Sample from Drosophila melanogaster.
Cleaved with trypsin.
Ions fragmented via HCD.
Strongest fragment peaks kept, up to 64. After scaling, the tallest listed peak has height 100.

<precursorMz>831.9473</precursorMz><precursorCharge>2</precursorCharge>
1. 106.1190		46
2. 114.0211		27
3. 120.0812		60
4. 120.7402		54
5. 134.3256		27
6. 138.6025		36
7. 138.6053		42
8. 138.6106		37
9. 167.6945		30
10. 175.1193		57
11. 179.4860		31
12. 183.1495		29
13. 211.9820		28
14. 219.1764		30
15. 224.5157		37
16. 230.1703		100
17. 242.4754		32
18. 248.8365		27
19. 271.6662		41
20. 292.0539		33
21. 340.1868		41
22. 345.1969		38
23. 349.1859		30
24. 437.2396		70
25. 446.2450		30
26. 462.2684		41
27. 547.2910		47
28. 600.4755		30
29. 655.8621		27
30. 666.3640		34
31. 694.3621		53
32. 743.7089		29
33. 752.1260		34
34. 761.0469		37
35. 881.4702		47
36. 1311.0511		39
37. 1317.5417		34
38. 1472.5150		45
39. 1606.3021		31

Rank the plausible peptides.
(+229.16)-DTTFAPPLESTVR (confidence 99%)

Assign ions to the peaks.
mz,ion
175.1193,y1
462.2684,y4
345.1969,b1
446.2450,b2
547.2910,b3
694.3621,b4
881.4702,y8-NH3
666.3640,a4
340.1868,int(PLE)
437.2396,int(PPLE)
120.0812,F immonium
230.1703,tag ion